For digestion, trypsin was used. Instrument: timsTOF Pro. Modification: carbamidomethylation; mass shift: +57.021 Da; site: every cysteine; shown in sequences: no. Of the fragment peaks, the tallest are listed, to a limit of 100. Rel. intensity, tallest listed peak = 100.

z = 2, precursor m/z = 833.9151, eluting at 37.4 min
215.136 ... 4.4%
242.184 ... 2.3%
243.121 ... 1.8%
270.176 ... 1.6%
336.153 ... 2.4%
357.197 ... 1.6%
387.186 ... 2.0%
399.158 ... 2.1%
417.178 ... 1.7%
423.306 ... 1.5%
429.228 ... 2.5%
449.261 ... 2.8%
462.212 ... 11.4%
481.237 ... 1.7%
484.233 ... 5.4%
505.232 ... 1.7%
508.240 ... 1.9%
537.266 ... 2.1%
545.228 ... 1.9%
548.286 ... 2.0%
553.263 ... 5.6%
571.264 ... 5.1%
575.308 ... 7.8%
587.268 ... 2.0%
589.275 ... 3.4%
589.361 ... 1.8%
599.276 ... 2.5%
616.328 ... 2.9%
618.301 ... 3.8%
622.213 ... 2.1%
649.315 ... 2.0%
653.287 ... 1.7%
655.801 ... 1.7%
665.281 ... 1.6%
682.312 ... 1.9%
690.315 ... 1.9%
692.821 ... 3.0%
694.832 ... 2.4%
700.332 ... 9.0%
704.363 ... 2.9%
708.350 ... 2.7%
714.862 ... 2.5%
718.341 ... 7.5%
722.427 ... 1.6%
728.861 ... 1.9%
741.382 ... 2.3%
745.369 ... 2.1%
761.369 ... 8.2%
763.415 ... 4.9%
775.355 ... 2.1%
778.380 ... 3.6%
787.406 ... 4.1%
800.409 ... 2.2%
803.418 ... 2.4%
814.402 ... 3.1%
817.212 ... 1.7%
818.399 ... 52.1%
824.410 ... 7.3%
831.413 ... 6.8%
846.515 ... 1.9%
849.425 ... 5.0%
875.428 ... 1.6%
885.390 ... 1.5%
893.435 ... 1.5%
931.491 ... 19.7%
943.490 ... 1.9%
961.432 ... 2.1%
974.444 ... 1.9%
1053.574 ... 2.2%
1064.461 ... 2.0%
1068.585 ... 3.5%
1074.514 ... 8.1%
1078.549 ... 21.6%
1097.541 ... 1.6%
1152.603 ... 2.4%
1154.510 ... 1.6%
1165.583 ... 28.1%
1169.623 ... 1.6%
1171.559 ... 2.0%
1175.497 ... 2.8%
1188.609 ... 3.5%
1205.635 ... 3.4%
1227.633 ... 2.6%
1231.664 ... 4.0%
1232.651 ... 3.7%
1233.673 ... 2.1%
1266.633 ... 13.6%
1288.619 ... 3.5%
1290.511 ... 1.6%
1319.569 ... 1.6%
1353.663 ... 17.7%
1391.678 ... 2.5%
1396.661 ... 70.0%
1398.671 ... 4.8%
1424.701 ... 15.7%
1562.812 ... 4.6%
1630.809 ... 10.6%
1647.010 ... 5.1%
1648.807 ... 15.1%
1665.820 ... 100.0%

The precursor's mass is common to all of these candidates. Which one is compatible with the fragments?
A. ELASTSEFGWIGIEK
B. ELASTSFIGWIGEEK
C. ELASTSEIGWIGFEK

Answer: B
b and y ions matched to peaks: 7 for A, 14 for B and 9 for C.

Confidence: confident
Assigned peaks:
m/z 462.21: y4
m/z 575.31: y5
m/z 761.37: y6
m/z 818.40: y7
m/z 931.49: y8
m/z 1078.55: y9
m/z 1165.58: y10
m/z 1266.63: y11
m/z 1353.66: y12
m/z 1424.70: y13
m/z 589.28: b6
m/z 849.43: b8
m/z 1205.64: b11
m/z 1391.68: b13
m/z 387.19: y3-H2O
m/z 800.41: y7-H2O
m/z 484.23: b5-H2O
m/z 571.26: b6-H2O
m/z 718.34: b7-H2O
m/z 831.41: b8-H2O
m/z 1074.51: b10-H2O
m/z 215.14: a2
m/z 336.15: int(TSF)